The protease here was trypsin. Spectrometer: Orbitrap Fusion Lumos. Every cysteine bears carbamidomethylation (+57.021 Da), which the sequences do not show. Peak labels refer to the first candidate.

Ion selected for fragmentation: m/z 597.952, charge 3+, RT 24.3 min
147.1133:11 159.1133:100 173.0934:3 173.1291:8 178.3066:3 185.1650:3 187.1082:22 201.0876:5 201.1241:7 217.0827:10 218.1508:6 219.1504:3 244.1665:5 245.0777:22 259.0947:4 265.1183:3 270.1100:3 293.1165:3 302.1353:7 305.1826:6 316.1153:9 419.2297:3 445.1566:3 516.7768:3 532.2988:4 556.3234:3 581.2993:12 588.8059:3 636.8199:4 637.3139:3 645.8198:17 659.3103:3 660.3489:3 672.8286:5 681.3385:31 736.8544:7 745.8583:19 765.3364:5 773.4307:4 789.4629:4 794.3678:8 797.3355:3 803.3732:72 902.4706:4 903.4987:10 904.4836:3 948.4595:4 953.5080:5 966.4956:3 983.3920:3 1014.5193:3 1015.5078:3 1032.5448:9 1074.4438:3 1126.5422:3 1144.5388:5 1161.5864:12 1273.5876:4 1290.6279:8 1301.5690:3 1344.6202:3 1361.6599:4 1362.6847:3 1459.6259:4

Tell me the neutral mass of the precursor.
1790.834 Da, from (m/z − 1.00728) × 3.

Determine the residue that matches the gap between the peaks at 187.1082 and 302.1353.
The two peaks differ by 115.0271; this matches aspartate (D), residue mass 115.0269.

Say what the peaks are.
- y1, 147.1133
- y3, 305.1826
- y4, 419.2297
- y7, 789.4629
- y8, 903.4987
- y9, 1032.5448
- y9(2+), 516.7768
- y10, 1161.5864
- y10(2+), 581.2993
- y11, 1290.6279
- y11(2+), 645.8198
- y12, 1361.6599
- y12(2+), 681.3385
- y13(2+), 745.8583
- y14(2+), 803.3732
- b2, 187.1082
- b3, 302.1353
- y11-18(2+), 636.8199
- y12-17(2+), 672.8286
- y13-18(2+), 736.8544
- y14-18(2+), 794.3678
- a2, 159.1133
- internal EA-28, 173.0934
- internal EA, 201.0876
- internal DE-28, 217.0827
- internal DE, 245.0777
- internal EE, 259.0947
- internal DEA, 316.1153
- internal DEAE, 445.1566

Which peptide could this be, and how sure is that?
SVDEAEEENTRLNASK (confidence 98%)